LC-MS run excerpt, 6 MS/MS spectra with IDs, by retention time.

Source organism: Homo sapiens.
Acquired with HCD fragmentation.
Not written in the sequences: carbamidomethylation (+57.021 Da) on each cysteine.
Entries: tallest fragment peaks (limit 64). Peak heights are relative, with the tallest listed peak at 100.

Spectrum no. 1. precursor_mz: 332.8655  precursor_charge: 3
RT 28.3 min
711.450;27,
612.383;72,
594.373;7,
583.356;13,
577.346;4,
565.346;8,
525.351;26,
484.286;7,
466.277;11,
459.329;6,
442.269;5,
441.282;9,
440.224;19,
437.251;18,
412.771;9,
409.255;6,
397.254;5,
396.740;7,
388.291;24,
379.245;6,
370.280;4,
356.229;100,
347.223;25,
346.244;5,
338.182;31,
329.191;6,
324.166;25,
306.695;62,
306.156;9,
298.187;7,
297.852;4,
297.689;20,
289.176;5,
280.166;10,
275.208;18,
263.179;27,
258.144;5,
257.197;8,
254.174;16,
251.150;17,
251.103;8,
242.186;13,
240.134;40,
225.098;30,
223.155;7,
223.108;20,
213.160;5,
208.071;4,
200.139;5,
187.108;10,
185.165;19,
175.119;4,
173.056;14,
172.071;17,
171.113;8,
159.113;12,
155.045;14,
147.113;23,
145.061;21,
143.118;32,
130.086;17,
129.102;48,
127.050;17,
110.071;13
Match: DGIVSHLKK (99%)
Annotation:
- immonium H, 110.071
- y1-H2O, 129.102
- y1-NH3, 130.086
- int. GI-CO, 143.118
- a2, 145.061
- y1, 147.113
- b2-H2O, 155.045
- int. VS-CO, 159.113
- int. GI, 171.113
- b2, 173.056
- int. IV-CO, 185.165
- int. VS, 187.108
- int. IV, 213.160
- int. HL-CO, 223.155
- int. SH, 225.098
- int. LK, 242.186
- int. HL, 251.150
- y2-H2O, 257.197
- a3, 258.144
- y4 2+, 263.179
- y2, 275.208
- y5-H2O 2+, 297.689
- int. VSH-H2O, 306.156
- y5 2+, 306.695
- int. VSH, 324.166
- int. SHL, 338.182
- y6-H2O 2+, 347.223
- y6 2+, 356.229
- y3-H2O, 370.280
- int. HLK, 379.245
- y3, 388.291
- y7 2+, 412.771
- int. IVSH, 437.251
- y8 2+, 441.282
- int. SHLK, 466.277
- y4, 525.351
- y5-H2O, 594.373
- y5, 612.383
- y6, 711.450

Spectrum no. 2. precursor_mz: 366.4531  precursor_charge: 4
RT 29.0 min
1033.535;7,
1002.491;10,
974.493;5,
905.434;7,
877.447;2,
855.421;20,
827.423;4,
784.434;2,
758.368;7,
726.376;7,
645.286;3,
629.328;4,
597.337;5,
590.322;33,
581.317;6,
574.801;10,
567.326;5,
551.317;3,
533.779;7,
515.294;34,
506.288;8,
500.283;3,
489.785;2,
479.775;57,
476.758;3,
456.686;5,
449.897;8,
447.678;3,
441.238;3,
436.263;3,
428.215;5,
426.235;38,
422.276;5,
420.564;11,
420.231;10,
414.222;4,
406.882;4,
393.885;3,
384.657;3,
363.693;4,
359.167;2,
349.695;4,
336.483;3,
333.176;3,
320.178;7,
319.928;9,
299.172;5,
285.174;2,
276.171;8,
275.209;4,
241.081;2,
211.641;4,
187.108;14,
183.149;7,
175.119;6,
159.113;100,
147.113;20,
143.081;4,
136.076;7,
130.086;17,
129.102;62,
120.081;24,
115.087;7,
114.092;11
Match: SVPLRTEEEFKK (99%)
Annotation:
- immonium F, 120.081
- y1-H2O, 129.102
- y1-NH3, 130.086
- y1, 147.113
- a2, 159.113
- b2, 187.108
- y3 2+, 211.641
- y2, 275.209
- int. FK, 276.171
- y10 4+, 319.928
- y10 4+ iso1, 320.178
- y9 3+, 393.885
- y3, 422.276
- y10 3+, 426.235
- int. LRTE, 500.283
- y8 2+, 533.779
- y4, 551.317
- y9-H2O 2+, 581.317
- y9 2+, 590.322
- int. PLRTE, 597.337
- int. PLRTEE, 726.376

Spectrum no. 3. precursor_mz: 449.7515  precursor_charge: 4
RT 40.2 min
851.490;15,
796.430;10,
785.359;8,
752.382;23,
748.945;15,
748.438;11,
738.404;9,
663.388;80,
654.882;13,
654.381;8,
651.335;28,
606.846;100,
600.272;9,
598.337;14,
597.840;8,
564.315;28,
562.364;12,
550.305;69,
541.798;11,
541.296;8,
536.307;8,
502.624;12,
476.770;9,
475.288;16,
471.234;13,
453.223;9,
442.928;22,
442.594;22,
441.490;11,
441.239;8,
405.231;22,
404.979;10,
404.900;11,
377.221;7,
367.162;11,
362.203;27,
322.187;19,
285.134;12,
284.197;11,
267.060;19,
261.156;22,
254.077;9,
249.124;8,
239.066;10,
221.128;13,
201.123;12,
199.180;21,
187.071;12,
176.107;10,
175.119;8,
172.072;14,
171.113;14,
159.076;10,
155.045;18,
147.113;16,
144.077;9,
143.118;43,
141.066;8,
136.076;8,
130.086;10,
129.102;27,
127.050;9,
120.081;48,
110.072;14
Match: NGEGIILFRPSHLTNK (99%)
Annotation:
- immonium H, 110.072
- immonium F, 120.081
- y1-H2O, 129.102
- y1-NH3, 130.086
- int. GI-CO, 143.118
- a2, 144.077
- y1, 147.113
- b2-NH3, 155.045
- int. GE-CO, 159.076
- int. GI, 171.113
- b2, 172.072
- int. GE, 187.071
- y2, 261.156
- int. GII, 284.197
- y3, 362.203
- y10 3+, 404.900
- b12 3+, 441.239
- y11 3+, 442.594
- y11 3+ iso1, 442.928
- y4, 475.288
- y8 2+, 476.770
- y9-H2O 2+, 541.296
- y9-H2O 2+ iso1, 541.798
- y9 2+, 550.305
- y10-H2O 2+, 597.840
- y10-NH3 2+, 598.337
- y10 2+, 606.846
- y11-H2O 2+, 654.381
- y11-H2O 2+ iso1, 654.882
- y11 2+, 663.388
- y13 2+, 748.438
- y13 2+ iso1, 748.945
- y7, 796.430

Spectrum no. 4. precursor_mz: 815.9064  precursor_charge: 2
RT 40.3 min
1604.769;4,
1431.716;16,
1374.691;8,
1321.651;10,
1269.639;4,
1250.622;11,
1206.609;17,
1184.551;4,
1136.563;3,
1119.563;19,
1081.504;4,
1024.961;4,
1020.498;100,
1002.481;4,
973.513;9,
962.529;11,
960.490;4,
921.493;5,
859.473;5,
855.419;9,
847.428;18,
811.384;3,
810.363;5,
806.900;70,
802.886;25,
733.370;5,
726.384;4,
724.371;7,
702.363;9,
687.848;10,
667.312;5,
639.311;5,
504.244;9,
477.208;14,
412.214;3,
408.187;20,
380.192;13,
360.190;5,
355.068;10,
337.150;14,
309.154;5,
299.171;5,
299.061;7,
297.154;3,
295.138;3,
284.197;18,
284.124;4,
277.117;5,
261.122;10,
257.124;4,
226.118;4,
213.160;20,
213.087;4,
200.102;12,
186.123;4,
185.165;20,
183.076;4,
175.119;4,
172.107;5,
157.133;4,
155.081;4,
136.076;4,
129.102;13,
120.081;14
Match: QAGPASVPLRTEEEF (99%)
Annotation:
- immonium F, 120.081
- int. GP, 155.081
- a2, 172.107
- b2-NH3, 183.076
- b2, 200.102
- int. AGP, 226.118
- b3, 257.124
- y2-H2O, 277.117
- int. AGPA, 297.154
- b4-NH3, 337.150
- b5-NH3, 408.187
- y11 2+, 639.311
- y12 2+, 687.848
- b14-H2O 2+, 724.371
- b14 2+, 733.370
- precursor-H2O 2+, 806.900
- y6, 810.363
- y8-H2O, 1002.481
- y8, 1020.498
- y9, 1119.563
- y10, 1206.609
- y12, 1374.691
- y13, 1431.716

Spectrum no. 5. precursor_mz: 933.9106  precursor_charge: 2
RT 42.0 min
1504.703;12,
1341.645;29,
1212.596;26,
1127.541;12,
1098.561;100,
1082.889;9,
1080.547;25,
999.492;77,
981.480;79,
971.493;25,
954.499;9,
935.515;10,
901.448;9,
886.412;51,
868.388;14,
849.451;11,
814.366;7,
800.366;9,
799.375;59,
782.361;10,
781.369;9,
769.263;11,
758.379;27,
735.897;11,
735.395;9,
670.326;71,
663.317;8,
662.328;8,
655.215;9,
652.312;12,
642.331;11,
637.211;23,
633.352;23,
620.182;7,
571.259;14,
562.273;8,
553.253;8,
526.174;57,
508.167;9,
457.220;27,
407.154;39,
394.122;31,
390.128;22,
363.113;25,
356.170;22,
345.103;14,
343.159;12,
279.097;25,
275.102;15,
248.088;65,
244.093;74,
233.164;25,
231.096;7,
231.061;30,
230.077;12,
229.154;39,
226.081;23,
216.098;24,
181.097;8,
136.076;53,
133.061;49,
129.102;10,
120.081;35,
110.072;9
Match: FAHTNVESLVNEYDDN (99%)
Annotation:
- immonium H, 110.072
- immonium F, 120.081
- y1, 133.061
- immonium Y, 136.076
- int. TN, 216.098
- int. NE-H2O, 226.081
- y2-H2O, 230.077
- y2-NH3, 231.061
- int. NE, 244.093
- y2, 248.088
- int. YD, 279.097
- int. NVE, 343.159
- y3-H2O, 345.103
- b3, 356.170
- y3, 363.113
- int. YDD, 394.122
- int. NEY, 407.154
- b4, 457.220
- y4-H2O, 508.167
- y4, 526.174
- b5-H2O, 553.253
- b5, 571.259
- y5-H2O, 637.211
- a6, 642.331
- b6-H2O, 652.312
- y5, 655.215
- b12-H2O 2+, 662.328
- b6, 670.326
- y6, 769.263
- b7-H2O, 781.369
- b7-NH3, 782.361
- b7, 799.375
- b8-H2O, 868.388
- b8, 886.412
- a9, 971.493
- b9-H2O, 981.480
- b9, 999.492
- b10-H2O, 1080.547
- b10, 1098.561
- b11, 1212.596
- b12, 1341.645
- b13, 1504.703

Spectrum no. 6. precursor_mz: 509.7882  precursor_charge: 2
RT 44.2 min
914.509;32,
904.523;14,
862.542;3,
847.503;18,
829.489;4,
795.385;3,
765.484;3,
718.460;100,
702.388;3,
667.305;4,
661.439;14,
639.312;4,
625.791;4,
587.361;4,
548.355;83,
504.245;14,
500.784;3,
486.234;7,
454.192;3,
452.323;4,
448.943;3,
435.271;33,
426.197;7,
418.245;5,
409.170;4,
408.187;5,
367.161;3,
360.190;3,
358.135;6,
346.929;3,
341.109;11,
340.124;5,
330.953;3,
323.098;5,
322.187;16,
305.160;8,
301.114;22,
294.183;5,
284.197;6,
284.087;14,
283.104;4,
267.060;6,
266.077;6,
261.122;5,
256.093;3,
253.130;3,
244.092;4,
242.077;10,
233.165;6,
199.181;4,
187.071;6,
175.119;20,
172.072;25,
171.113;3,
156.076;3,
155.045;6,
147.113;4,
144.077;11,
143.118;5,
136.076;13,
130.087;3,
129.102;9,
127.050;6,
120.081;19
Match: NGEGIILFR (99%)
Annotation:
- immonium F, 120.081
- int. GI-CO, 143.118
- a2, 144.077
- b2-NH3, 155.045
- int. GI, 171.113
- b2, 172.072
- y1, 175.119
- int. GE, 187.071
- int. GEG, 244.092
- b3-H2O, 283.104
- b3-NH3, 284.087
- int. GII, 284.197
- b3, 301.114
- y2-NH3, 305.160
- y2, 322.187
- b4-H2O, 340.124
- b4-NH3, 341.109
- b4, 358.135
- y3-NH3, 418.245
- y3, 435.271
- b5-NH3, 454.192
- precursor-H2O 2+, 500.784
- y4, 548.355
- y5, 661.439
- y6, 718.460
- y7-H2O, 829.489
- y7, 847.503
- y8, 904.523